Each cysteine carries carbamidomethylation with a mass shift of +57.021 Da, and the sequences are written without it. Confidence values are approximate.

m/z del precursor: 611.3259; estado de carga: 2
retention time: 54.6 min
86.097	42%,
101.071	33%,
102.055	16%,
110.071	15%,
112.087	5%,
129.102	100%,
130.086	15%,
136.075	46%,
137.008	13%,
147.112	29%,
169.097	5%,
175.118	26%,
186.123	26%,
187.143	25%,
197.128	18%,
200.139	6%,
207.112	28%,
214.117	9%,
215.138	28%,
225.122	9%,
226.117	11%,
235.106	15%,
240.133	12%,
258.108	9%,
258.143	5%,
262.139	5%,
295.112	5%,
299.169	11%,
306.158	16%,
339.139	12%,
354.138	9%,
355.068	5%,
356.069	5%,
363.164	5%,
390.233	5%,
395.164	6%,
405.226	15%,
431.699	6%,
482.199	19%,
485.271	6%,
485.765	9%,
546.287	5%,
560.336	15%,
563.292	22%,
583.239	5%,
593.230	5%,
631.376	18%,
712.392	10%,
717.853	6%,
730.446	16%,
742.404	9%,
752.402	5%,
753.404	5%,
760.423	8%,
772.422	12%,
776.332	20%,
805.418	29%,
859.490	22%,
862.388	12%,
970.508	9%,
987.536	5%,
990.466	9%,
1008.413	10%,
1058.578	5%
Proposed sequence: YAQEVAGLKDK, 99%
Mods: none
Calculated mass: 1220.6401 Da
Share of listed intensity explained: 47%
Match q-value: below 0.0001
Precursor neutral mass: 1220.637 Da
Peak annotations: 86.10 = imm L/I | 101.07 = imm Q | 102.06 = imm E | 129.10 = y1-H2O | 130.09 = y1-NH3 | 136.08 = imm Y | 147.11 = y1 | 207.11 = a2 | 235.11 = b2 | 262.14 = y2 | 363.16 = b3 | 390.23 = y3 | 485.27 = y9-H2O++ | 485.77 = y9-NH3++ | 560.34 = y5 | 631.38 = y6 | 730.45 = y7 | 859.49 = y8 | 970.51 = y9-NH3 | 987.54 = y9 | 1058.58 = y10

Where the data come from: The study's record names Macaca mulatta and Rattus norvegicus. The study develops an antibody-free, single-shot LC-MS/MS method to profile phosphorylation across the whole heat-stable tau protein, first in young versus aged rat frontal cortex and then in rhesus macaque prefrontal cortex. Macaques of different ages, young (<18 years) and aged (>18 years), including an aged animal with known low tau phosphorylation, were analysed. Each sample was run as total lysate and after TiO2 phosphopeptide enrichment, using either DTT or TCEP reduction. Conditions of this sample: material: dorsolateral prefrontal cortex; time: 28.6 years of age; age group: aged; extract: heat-stable fraction, total lysate (unenriched). Proteins were proteolysed with trypsin. Mass spectrometer: Q Exactive.